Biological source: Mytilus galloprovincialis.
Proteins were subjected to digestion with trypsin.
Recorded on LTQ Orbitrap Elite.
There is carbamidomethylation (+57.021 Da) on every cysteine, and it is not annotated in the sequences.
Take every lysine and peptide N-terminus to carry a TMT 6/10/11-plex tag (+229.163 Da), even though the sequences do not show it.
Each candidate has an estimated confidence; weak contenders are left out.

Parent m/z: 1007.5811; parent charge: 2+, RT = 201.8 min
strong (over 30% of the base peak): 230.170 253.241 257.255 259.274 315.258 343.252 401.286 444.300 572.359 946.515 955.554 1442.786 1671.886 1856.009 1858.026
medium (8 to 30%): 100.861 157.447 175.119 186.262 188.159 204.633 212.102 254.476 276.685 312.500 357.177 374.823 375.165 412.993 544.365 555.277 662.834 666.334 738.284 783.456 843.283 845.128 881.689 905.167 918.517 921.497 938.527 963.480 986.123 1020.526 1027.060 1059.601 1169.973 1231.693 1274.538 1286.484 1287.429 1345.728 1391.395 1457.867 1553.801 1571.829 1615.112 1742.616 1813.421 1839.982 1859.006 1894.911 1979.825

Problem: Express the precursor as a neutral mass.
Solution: (m/z − 1.00728) × 2 = 2013.148 Da.

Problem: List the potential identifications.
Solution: LTQPNYLPTLQDILR
Confidence: 0.99

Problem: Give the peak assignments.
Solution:
mz,ion
175.12,y1
212.10,int. PN
230.17,whole tag
315.26,a1
343.25,b1
357.18,int. LQD
375.17,int. PNY
401.29,y3
444.30,b2
544.37,a3
555.28,int. PTLQD
572.36,b3
783.46,b5
918.52,a6
938.53,y8-NH3
946.52,b6
955.55,y8
1059.60,b7
1231.69,y10
1345.73,y11
1442.79,y12
1553.80,y13-NH3
1671.89,y14

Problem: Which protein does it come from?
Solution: Guanine nucleotide-binding protein subunit alpha (MGAL_10B079922, A0A8B6GHF9), residues 143 to 157.